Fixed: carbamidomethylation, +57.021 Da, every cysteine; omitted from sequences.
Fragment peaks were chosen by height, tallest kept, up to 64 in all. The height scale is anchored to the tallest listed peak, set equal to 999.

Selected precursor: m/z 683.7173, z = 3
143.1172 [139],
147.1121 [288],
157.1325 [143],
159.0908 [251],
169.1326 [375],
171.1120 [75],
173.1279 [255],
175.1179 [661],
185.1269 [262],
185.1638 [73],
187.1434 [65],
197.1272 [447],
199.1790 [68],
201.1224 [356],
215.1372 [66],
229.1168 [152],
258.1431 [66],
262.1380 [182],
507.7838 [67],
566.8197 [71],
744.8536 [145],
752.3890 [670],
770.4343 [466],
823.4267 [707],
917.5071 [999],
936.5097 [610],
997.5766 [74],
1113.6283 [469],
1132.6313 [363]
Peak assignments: y1 +K (147.1121) | y2 +N[Deamidated] (262.1380) | y7 (752.3890) | y8 +A (823.4267) | y9 +L (936.5097) | y11 +PV (1132.6313) | y11++ (566.8197) | b8 (770.4343) | b9 +F (917.5071) | b10++ +P (507.7838) | b11 +V (1113.6283) | VA-CO internal (143.1172) | LA-CO internal (157.1325) | PV-CO internal (169.1326) | VA internal (171.1120) | TV-CO internal (173.1279) | LA internal (185.1269) | LT-CO internal (187.1434) | PV internal (197.1272) | TV internal (201.1224) | LT internal (215.1372)
First choice: KLTVAGEAFPVLAGSAFKN[Deamidated]K
Confidence in the match: 90%
PTMs: deamidation on N19; Chemical formula: C95H153N23O27; Calculated monoisotopic mass: 2048.1306 Da; Mass error: -0.3 ppm; Share of listed intensity explained: 83%; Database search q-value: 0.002

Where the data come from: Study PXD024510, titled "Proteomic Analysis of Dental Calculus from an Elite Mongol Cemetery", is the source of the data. Sample conditions: organism: Homo sapiens; material: dental calculus (archaeological); extract: SP3 protein extraction, trypsin digest. The proteins underwent trypsin digestion. What were the spectra measured on? Q Exactive.